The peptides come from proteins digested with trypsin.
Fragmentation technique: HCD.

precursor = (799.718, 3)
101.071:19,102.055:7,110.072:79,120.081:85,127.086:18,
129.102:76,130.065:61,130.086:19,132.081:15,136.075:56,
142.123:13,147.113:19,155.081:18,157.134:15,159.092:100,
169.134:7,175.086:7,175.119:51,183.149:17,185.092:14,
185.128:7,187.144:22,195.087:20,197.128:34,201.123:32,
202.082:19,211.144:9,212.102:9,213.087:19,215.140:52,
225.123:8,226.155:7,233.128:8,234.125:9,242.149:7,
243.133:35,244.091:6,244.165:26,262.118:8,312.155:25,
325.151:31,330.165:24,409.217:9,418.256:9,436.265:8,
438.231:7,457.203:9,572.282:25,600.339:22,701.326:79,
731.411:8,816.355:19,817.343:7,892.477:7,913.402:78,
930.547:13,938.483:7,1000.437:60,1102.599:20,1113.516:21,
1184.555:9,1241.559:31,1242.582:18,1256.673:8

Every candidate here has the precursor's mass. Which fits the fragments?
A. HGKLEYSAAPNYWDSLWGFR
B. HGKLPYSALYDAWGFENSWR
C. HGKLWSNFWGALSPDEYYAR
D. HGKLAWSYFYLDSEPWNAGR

Which one? C, HGKLWSNFWGALSPDEYYAR. How many b and y ions match? 3 for A, 3 for B, 12 for C and 3 for D.

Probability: 99%
Fragment matches: 102.055 -> imm. E; 110.072 -> imm. H; 120.081 -> imm. F; 136.075 -> imm. Y; 157.134 -> int AL-28; 159.092 -> imm. W; 175.119 -> y1; 185.092 -> int SP; 185.128 -> int AL; 195.087 -> b2; 201.123 -> int LS; 202.082 -> int SN; 213.087 -> int PD; 234.125 -> int NF-28; 242.149 -> int GAL; 262.118 -> int NF; 409.217 -> y3; 418.256 -> b4-18; 436.265 -> b4; 457.203 -> y7^2+; 572.282 -> y4; 701.326 -> y5; 816.355 -> y6; 913.402 -> y7; 1000.437 -> y8; 1113.516 -> y9; 1184.555 -> y10